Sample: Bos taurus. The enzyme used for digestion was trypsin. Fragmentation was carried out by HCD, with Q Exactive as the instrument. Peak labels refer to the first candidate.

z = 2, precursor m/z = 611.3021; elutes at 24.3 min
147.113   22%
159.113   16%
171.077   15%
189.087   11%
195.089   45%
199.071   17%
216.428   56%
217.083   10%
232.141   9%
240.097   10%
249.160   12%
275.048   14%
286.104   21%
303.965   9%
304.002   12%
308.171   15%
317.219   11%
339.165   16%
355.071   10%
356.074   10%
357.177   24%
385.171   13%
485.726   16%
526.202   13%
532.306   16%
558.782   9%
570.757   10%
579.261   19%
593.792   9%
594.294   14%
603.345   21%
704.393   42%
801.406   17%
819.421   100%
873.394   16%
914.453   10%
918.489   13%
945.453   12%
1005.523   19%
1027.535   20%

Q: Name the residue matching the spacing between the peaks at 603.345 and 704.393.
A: The difference is 101.048, which corresponds to threonine (T), residue mass 101.048.

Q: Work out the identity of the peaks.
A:
147.113 → y1 +K
317.219 → y3 +GI
532.306 → y5 +SQ
603.345 → y6 +A
704.393 → y7 +T
819.421 → y8 +D
918.489 → y9 +V
1005.523 → y10 +S
217.083 → b2 +ES
801.406 → y8-H2O
199.071 → b2-H2O
286.104 → b3-H2O
385.171 → b4-H2O
189.087 → a2

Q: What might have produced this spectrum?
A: ESSVDTASQGIK
Certainty: 99%
Lower-ranked matches: none in contention